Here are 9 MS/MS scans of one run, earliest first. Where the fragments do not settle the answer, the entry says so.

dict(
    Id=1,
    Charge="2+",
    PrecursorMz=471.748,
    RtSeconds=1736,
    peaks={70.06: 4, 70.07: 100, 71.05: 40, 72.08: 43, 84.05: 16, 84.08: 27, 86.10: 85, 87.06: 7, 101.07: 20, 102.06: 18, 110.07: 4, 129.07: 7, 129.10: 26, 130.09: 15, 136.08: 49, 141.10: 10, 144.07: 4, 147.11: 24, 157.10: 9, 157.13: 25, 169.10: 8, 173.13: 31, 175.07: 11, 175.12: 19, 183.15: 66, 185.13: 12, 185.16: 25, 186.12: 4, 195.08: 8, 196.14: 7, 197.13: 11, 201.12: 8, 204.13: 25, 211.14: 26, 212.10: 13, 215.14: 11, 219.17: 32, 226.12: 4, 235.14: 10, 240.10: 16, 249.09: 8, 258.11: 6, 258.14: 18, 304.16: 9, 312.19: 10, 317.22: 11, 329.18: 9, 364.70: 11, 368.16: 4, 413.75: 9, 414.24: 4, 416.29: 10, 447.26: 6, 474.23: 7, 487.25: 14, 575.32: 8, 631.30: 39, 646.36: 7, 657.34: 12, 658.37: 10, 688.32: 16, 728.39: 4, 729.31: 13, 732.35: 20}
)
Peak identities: immonium P at 70.07; immonium L/I at 86.10; a2 at 183.15; y5 at 631.30; b2 at 211.14; y6 at 732.35; y1 at 175.12; immonium E at 102.06; immonium E-H2O at 84.05; b3 at 312.19; y2 at 304.16
ID: PITPTEER - 25%

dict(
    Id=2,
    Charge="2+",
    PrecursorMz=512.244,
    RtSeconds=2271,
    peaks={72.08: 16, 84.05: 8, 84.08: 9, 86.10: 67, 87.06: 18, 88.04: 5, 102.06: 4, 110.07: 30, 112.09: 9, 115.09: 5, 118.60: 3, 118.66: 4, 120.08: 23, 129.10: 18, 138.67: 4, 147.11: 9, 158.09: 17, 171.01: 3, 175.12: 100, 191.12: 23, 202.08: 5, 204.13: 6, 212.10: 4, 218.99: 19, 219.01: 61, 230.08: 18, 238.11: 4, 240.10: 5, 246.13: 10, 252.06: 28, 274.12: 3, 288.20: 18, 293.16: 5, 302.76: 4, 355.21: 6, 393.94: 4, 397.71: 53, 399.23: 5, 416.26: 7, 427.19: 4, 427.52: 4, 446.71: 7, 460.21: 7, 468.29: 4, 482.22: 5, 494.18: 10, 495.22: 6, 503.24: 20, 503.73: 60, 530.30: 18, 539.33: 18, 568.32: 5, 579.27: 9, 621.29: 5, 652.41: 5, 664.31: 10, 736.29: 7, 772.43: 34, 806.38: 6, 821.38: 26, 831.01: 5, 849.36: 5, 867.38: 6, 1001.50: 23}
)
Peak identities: y1 at 175.12; immonium L/I at 86.10; prec-NH3++ at 503.73; y6 at 772.43; b2 at 252.06; a7 at 821.38; prec-H2O++ at 503.24; y2 at 288.20; a1 at 87.06; y4 at 530.30; y1-NH3 at 158.09; b4 at 494.18; immonium R-NH3 at 112.09; immonium E-H2O at 84.05; y3 at 416.26; y7-NH3++ at 446.71; b6 at 736.29; y3-NH3 at 399.23; b7 at 849.36; immonium E at 102.06
ID: NDLENQLR, carrying a sodium ion in place of a proton (+21.982 Da) at an undetermined site - 90%

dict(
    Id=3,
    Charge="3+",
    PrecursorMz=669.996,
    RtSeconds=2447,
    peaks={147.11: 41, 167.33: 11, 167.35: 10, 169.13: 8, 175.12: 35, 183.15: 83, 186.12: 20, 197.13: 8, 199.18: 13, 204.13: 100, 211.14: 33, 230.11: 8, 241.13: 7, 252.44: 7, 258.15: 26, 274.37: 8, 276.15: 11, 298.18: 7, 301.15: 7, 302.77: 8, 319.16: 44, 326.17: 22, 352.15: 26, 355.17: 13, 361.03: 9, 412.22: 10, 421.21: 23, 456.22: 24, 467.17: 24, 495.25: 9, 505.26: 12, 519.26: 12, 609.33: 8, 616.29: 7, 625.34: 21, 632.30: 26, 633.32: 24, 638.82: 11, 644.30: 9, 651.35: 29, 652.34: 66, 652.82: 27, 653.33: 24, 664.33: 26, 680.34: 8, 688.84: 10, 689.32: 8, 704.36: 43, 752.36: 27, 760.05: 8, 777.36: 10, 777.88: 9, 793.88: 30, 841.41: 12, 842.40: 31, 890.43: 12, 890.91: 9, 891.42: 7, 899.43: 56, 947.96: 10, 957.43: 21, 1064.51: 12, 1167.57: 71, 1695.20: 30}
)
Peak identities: a2 at 183.15; b10 at 1167.57; y15++ at 899.43; y6 at 704.36; y1 at 147.11; b2 at 211.14; b14-H2O++ at 793.88; b13++ at 752.36; b11++ at 652.82; prec-NH3+++ at 664.33; y2-H2O at 258.15; y5 at 633.32; y7++ at 421.21; b3 at 326.17; y4 at 505.26; y15-H2O++ at 890.43; y7 at 841.41; y2 at 276.15; y15-NH3++ at 890.91; b11-NH3++ at 644.30; int. QT at 230.11; a3 at 298.18; y5-NH3 at 616.29; int. AQT at 301.15
ID: (+26.02)-LADELRAEQDHAQTQEK - 75%

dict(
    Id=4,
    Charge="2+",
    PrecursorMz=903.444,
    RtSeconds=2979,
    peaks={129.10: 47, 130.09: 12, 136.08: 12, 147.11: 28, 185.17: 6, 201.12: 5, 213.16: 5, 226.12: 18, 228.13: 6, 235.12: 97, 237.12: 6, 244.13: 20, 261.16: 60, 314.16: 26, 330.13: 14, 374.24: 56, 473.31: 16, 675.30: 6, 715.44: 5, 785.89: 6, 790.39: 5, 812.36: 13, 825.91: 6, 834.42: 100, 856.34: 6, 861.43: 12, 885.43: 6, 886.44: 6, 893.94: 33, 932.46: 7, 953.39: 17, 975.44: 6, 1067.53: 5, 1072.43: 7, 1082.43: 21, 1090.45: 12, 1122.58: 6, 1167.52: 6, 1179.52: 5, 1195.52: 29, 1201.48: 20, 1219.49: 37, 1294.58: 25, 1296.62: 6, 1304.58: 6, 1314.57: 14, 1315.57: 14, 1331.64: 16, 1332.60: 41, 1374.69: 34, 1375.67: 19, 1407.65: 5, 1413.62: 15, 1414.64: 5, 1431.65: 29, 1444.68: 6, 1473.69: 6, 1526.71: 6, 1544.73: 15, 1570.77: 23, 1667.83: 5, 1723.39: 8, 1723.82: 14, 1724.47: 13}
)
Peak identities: y14++ at 834.42; b2 at 235.12; y2 at 261.16; y3 at 374.24; y1-H2O at 129.10; b11 at 1332.60; b10 at 1219.49; prec-H2O++ at 893.94; b12 at 1431.65; y1 at 147.11; b3-H2O at 314.16; y13 at 1570.77; y2-NH3 at 244.13; b10-H2O at 1201.48; y4 at 473.31; b12-H2O at 1413.62; b13 at 1544.73; b11-H2O 13C at 1315.57; b11-H2O at 1314.57; b7 at 812.36; immonium Y at 136.08; y1-NH3 at 130.09; b9 at 1090.45; b9-H2O at 1072.43; y13++ at 785.89; int. LV-CO at 185.17; a11 at 1304.58; int. PPSTYE at 675.30; y14-NH3++ at 825.91; y12 at 1473.69; int. LN at 228.13; y9 at 1122.58; b13-H2O at 1526.71; y14 at 1667.83; int. LV at 213.16; y6 at 715.44
ID: HPPSTYEYDELVLNK picked at isotope +1 - 99%
Share of listed intensity explained: 72%
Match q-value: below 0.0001

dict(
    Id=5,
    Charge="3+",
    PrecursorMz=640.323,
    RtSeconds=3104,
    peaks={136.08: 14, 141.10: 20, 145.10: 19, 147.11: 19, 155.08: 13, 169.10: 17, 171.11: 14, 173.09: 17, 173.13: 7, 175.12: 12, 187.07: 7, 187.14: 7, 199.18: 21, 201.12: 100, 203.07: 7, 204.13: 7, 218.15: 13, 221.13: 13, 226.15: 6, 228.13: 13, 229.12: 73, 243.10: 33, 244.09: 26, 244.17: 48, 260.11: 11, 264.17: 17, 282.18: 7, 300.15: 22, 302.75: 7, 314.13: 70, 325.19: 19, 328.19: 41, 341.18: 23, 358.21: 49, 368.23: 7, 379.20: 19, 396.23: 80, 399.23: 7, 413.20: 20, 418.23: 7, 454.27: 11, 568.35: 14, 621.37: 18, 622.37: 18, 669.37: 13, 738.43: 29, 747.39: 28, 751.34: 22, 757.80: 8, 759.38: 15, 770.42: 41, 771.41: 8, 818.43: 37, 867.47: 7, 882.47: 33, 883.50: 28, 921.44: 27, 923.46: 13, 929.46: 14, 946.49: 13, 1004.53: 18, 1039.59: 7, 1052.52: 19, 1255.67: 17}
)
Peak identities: y7 at 770.42; y8 at 883.50; a2 at 145.10; y1 at 147.11; y11 at 1255.67; b2 at 173.09; y6 at 669.37; b2-H2O at 155.08; y4 at 454.27; y2 at 204.13; y9 at 1039.59
ID: ATDQTFSEK(+27.99)LTNTHLGK - 40%

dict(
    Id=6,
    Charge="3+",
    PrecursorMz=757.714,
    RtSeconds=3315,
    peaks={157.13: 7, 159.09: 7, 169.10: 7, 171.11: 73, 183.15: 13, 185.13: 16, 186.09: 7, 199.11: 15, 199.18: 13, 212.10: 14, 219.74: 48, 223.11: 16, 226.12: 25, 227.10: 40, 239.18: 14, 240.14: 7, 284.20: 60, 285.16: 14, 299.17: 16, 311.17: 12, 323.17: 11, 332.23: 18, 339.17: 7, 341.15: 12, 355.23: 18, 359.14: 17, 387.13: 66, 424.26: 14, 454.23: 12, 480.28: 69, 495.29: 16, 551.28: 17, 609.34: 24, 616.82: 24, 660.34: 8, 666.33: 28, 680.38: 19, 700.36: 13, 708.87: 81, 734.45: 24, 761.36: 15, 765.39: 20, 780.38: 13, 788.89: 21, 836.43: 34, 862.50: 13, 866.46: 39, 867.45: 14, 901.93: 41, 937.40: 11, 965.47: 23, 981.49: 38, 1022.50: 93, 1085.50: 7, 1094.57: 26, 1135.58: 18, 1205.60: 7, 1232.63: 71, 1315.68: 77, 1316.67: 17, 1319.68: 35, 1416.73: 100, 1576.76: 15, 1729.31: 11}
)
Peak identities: y11 at 1416.73; y11++ at 708.87; b2 at 171.11; int. PEC(+57.02) at 387.13; b3 at 284.20; y14++ at 901.93; int. PE at 227.10; y6 at 866.46; y7 at 981.49; y10 at 1319.68; y8 at 1094.57; int. PQ at 226.12; y4 at 609.34; y12++ at 788.89; y5 at 680.38; b4 at 355.23; y2 at 332.23; int. LA at 185.13; y3 at 495.29; int. LAN at 299.17; int. PE-CO at 199.11; y12 at 1576.76; int. NP at 212.10; y12-NH3++ at 780.38; int. NPE at 341.15; int. PQID at 454.23; int. PPQ at 323.17; y10++ at 660.34; y9-NH3 at 1205.60; immonium W at 159.09; int. AN at 186.09; int. LA-CO at 157.13
ID: AVLANPEC(+57.02)PPQIDWANYK(+57.02)K - 65% / AVLANPEC(+57.02)PPQIDWANYKK(+57.02) - 10%

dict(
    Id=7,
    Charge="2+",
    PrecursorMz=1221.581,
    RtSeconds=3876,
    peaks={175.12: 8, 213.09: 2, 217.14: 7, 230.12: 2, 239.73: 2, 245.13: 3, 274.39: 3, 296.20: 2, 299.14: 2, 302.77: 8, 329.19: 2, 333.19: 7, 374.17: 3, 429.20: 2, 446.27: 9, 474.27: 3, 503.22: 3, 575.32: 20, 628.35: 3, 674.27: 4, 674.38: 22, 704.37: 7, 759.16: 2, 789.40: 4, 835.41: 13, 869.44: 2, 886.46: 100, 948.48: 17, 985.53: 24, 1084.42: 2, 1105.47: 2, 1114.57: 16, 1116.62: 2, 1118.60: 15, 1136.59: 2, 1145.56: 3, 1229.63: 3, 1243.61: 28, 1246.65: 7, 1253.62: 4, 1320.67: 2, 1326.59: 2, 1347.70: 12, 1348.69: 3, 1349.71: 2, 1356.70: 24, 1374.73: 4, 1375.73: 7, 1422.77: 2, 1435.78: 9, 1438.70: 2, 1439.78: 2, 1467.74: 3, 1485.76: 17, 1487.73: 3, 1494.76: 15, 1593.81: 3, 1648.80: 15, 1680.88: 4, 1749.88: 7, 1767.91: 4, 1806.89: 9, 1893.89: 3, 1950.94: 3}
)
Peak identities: y5 at 575.32; y8 at 948.48; y10 at 1118.60; y13 at 1494.76; y7 at 835.41; y12 at 1347.70; y11 at 1246.65; a2 at 217.14; y6 at 704.37; y16-H2O at 1749.88; y16 at 1767.91; y15 at 1680.88; b2 at 245.13; y14 at 1593.81; y4 at 474.27; b4 at 503.22; y11-NH3 at 1229.63; b3 at 374.17; y3-NH3 at 329.19; int. LEEG at 429.20
ID: MLEEGN(+0.98)SSVFTQGIIMETQQAK - 80% / MLEEGNSSVFTQGIIMETQQAK picked at isotope +1 - 10%

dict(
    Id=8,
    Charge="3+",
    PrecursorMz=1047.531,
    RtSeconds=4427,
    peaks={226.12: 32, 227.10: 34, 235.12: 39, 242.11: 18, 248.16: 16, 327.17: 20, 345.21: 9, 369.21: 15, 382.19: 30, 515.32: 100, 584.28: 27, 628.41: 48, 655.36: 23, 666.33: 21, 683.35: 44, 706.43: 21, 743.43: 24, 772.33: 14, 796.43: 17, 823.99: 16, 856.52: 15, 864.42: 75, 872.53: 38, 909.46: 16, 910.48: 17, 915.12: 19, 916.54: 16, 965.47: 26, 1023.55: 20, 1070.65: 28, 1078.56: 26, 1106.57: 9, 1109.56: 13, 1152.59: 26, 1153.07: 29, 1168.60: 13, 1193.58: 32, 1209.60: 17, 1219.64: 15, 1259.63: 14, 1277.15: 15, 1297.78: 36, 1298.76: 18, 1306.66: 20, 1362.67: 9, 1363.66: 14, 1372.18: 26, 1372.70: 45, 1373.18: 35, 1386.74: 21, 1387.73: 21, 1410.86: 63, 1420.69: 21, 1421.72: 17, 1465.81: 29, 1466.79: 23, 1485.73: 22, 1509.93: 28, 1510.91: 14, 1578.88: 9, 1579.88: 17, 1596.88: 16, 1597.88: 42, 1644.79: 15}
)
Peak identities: y7 at 864.42; y10 at 1193.58; y9 at 1078.56; y8 at 965.47; y20++ at 1152.59; y24++ at 1372.18; y5 at 666.33; y12 at 1420.69; y11 at 1306.66; int. PQT at 327.17; y14 at 1644.79; y22++ at 1259.63; y24-NH3++ at 1363.66; b10 at 1109.56
ID: AVPEPQTLSWSSIVSHNIDLTPTFTENR picked at isotope +1 - 90%
Share of listed intensity explained: 22%
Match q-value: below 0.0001

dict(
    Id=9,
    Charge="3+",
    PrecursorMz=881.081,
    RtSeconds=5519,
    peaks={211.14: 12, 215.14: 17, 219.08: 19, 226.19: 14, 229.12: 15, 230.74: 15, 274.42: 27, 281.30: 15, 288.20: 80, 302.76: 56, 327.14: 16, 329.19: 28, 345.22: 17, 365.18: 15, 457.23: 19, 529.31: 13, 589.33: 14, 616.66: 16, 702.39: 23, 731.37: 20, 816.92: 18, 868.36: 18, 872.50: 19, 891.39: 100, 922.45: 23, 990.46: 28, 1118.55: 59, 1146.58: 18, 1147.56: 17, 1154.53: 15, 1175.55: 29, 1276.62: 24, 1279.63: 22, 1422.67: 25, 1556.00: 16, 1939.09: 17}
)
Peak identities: y8 at 891.39; y10 at 1118.55; y11 at 1175.55; y9 at 990.46; y3 at 329.19; y12 at 1276.62; y7 at 731.37; int. IEVD at 457.23; y5 at 529.31
ID: M(+15.99)TAINSC(+57.02)IEVDLTGQVC(+57.02)SDSIGPR picked at isotope +2 - 85%
Share of listed intensity explained: 36%
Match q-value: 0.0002

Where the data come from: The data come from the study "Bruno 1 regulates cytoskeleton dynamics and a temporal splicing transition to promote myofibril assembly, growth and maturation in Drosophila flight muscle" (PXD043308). This sample is of Drosophila melanogaster origin. Experimental condition: material: flight muscle. Proteolysis: trypsin. Spectra were recorded on Q Exactive HF using HCD fragmentation.